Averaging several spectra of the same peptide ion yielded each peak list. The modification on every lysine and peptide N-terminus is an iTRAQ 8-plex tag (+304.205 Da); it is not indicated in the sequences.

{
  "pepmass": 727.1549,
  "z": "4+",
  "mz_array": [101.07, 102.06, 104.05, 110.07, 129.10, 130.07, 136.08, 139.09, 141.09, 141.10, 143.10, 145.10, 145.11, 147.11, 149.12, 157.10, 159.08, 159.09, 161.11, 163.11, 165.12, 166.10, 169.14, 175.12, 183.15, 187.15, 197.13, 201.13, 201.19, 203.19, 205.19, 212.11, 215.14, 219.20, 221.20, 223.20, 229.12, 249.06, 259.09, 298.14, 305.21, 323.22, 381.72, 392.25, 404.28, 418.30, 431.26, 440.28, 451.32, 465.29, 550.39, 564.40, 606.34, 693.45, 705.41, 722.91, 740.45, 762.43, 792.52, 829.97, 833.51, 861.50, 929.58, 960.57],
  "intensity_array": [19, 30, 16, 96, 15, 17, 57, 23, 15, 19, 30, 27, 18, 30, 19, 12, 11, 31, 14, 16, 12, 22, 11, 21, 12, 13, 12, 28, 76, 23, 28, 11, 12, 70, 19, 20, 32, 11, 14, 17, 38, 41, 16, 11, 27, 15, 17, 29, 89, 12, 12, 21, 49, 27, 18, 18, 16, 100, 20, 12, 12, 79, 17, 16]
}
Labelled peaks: {"451.32": "y1 +K", "564.40": "y2 +I", "693.45": "y3 +E", "792.52": "y4 +V", "929.58": "y5 +H", "465.29": "y5^2+", "722.91": "y10^2+", "829.97": "y12^2+ +TL", "392.25": "b1 +S", "606.34": "b3 +VD", "705.41": "b4 +V", "762.43": "b5 +G", "861.50": "b6 +V", "960.57": "b7 +V", "833.51": "a6", "102.06": "immonium E", "110.07": "immonium H", "305.21": "cleaved tag"}
Top hit: SVDVGVVESATLADDLTHVEIK (prob. 0.99)
Theoretical neutral mass: 2904.5905 Da | Bonds covered: 13 of 21 | Protein: Intermembrane transport protein PqiB (pqiB, P43671) | Position in protein: 66-87

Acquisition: Source species: Escherichia coli. Acquired with HCD fragmentation.